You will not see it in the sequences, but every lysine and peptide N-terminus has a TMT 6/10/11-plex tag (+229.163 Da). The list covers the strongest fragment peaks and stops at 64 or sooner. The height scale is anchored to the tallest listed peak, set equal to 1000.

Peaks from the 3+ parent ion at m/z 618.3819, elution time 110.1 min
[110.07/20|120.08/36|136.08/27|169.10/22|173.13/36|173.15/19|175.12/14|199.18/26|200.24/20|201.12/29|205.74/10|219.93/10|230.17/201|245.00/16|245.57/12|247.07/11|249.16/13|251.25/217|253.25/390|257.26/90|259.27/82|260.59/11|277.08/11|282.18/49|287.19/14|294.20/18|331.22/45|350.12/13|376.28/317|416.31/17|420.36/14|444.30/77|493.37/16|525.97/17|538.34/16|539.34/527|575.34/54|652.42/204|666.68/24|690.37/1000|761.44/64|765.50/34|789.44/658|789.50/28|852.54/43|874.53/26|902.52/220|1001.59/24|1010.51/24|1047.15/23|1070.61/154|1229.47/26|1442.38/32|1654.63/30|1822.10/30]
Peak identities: 690.37 = b4, 789.44 = b5, 539.34 = y2, 376.28 = y1, 902.52 = b6, 652.42 = y3, 230.17 = tag ion, 1070.61 = b8-H2O, 444.30 = b2, 761.44 = a5, 575.34 = b3, 331.22 = b1, 852.54 = y5, 173.13 = internal SL-CO, 765.50 = y4, 201.12 = internal SL, 136.08 = Y immonium, 874.53 = a6, 1001.59 = b7, 416.31 = a2, 247.07 = internal MD
Best hit: TLMDVLVSLIYK (0.99)
PTMs: only the fixed ones; Chemical formula: C81[13C]8H151N15[15N]2O22S; Calculated mass: 1852.1149 Da; Precursor mass error: +4.8 ppm; Cleavages seen: 11 of 11; Protein: Eukaryotic translation initiation factor 3 subunit C (KIW84_015904, A0A9D5BS69); Position in protein: 495-506; Residues the ladder does not order: none

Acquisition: Sample from Lathyrus oleraceus subsp. oleraceus. Recorded for this sample: material: seed protein isolate. Protein cleavage by trypsin. Instrument = Q Exactive.